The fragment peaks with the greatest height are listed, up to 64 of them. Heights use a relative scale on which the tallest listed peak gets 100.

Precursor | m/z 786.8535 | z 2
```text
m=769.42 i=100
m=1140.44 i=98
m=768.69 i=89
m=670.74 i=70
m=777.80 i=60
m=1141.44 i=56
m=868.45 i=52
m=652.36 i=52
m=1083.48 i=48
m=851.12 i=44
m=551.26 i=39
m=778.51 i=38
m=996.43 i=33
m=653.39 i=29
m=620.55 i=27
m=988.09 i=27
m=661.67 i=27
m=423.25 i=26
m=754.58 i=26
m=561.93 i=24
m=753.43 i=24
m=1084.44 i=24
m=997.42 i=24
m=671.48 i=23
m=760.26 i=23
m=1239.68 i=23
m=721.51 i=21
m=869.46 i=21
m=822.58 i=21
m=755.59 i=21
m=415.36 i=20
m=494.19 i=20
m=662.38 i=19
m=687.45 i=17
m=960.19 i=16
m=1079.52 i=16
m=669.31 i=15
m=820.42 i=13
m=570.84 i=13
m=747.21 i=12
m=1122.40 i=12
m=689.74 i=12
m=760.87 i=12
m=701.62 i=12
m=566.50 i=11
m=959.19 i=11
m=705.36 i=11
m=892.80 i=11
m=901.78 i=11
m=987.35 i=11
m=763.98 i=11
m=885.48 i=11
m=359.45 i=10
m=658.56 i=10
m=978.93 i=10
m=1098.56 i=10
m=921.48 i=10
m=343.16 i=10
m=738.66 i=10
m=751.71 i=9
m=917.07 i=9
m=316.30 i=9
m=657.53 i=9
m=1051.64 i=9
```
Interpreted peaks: 423.25 = y_3+; 494.19 = y_4+; 551.26 = y_5+; 652.36 = y_6+; 753.43 = y_7+; 868.45 = y_8+; 996.43 = y_9+; 1083.48 = y_10+; 1140.44 = y_11+; 570.84 = y_11++; 1239.68 = y_12+; 620.55 = y_12++; 670.74 = y_13++; 721.51 = y_14++; 705.36 = b_7+; 820.42 = b_8+; 921.48 = b_9+; 1079.52 = b_11+; 687.45 = b_7-H2O+; 777.80 = precursor-H2O++; 653.39 = y_6+ iso1; 869.46 = y_8+ iso1; 997.42 = y_9+ iso1; 1084.44 = y_10+ iso1; 1141.44 = y_11+ iso1
Plausible peptides:
* MTTVGSQDTTGAM[Oxidation]TR (near certain)
Molecular formula: C60H105N19O26S2
Calculated mass: 1571.6920 Da
Precursor error: +0.3 ppm
Explained intensity: 52%
Cleavages seen: 12 of 14
Precursor neutral mass: 1571.692 Da

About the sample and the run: Species listed for the study: Bathymodiolus thermophilus and Bathymodiolus azoricus. Recorded for this sample: material: gill tissue. The protein sample was treated with trypsin for digestion. Fragment m/z values are accurate only to about 0.5.